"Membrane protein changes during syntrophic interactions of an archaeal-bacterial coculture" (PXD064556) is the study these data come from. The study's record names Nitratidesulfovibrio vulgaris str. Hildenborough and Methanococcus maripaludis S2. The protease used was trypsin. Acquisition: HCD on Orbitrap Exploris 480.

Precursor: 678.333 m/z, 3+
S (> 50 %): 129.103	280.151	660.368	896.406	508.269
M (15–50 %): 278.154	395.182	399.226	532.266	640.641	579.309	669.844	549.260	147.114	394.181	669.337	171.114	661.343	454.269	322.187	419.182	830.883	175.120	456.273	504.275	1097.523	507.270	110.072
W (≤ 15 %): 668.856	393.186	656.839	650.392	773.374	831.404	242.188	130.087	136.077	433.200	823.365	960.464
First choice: IKMDYDRNHEEIENVK [90%]
PTMs: none
Molecular formula: C86H137N25O30S
Share of listed intensity explained: 28%
Bonds covered: 5 of 15
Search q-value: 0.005
Species: Methanococcus maripaludis
Interpreted peaks: 147.114 [y1], 773.374 [y12++], 830.883 [y13++], 896.406 [y14++], 960.464 [y15++], 640.641 [y15+++], 242.188 [b2], 129.103 [y1-H2O], 130.087 [y1-NH3], 110.072 [immonium H], 136.077 [immonium Y]